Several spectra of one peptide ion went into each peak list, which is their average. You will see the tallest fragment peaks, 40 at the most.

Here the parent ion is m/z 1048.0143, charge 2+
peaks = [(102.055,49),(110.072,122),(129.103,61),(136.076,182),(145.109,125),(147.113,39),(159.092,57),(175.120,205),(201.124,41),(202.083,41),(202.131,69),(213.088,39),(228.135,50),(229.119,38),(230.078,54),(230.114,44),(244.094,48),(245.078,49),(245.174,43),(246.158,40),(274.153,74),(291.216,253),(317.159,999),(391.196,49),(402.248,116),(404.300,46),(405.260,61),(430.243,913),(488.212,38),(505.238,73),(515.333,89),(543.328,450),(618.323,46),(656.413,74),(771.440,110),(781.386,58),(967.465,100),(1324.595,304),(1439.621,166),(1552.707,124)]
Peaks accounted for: y1 175.120 | y3 391.196 | y4 505.238 | y5 618.323 | y6 781.386 | y7 967.465 | y11 1324.595 | y12 1439.621 | y13 1552.707 | b1 202.131 | b2 317.159 | b3 430.243 | b4 543.328 | b5 656.413 | b6 771.440 | y4-NH3 488.212 | a3 402.248 | a4 515.333 | int. DI-CO 201.124 | int. NS 202.083 | int. IN 228.135 | int. DI 229.119 | int. DGG 230.078 | int. NE 244.094 | imm. E 102.055 | imm. Y 136.076 | imm. W 159.092 | tag ion 145.109
Candidate: (itraq4)-GDIIIDGGNEWYINSER
Estimated confidence: 0.99
Modified residues: an iTRAQ 4-plex tag on the N-terminus | Chemical formula: C89[13C]3H139N24[15N]O31

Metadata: The analysed material came from Plasmodium falciparum. The fragments were produced by HCD.